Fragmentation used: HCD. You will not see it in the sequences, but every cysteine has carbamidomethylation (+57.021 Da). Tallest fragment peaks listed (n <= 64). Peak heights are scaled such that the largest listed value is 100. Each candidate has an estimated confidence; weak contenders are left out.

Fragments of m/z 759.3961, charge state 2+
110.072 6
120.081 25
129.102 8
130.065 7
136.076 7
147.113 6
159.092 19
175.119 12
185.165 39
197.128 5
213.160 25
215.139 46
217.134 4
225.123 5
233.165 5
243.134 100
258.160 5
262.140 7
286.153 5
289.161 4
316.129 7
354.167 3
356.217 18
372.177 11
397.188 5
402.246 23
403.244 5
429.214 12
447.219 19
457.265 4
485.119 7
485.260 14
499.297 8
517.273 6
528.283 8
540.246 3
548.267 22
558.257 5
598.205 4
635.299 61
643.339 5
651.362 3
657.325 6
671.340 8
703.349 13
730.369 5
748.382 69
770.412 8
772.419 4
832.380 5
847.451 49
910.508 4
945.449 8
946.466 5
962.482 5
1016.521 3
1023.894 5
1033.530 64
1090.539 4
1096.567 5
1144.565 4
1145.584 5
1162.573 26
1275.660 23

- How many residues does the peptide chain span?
  The peptide is 13 residues long.

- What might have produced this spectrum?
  {"LELEWVLSTGQDK": "99%"}

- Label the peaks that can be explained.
  y1-18 129.102, y1 147.113, immonium W 159.092, int. VL-28 185.165, int. VL 213.160, a2 215.139, b2-18 225.123, b2 243.134, int. WV-28 258.160, y2 262.140, int. WV 286.153, int. EW 316.129, int. ELE-18 354.167, b3 356.217, int. ELE 372.177, int. LEW 429.214, y4 447.219, a4 457.265, b4 485.260, y9^2 517.273, int. LEWV 528.283, y5 548.267, int. ELEW 558.257, y6 635.299, b5 671.340, y7-18 730.369, y7 748.382, b6 770.412, y8 847.451, y9 1033.530, y10-18 1144.565, y10 1162.573, y11 1275.660

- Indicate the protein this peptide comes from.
  WD repeat and FYVE domain-containing protein 2 (WDFY2, Q96P53), residues 124 to 136.

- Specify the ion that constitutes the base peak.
  The annotation at m/z 243.134 is b2, which stands for the first 2 residues (LE), charge 1+.

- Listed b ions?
  b2, b3, b4, b5 and b6.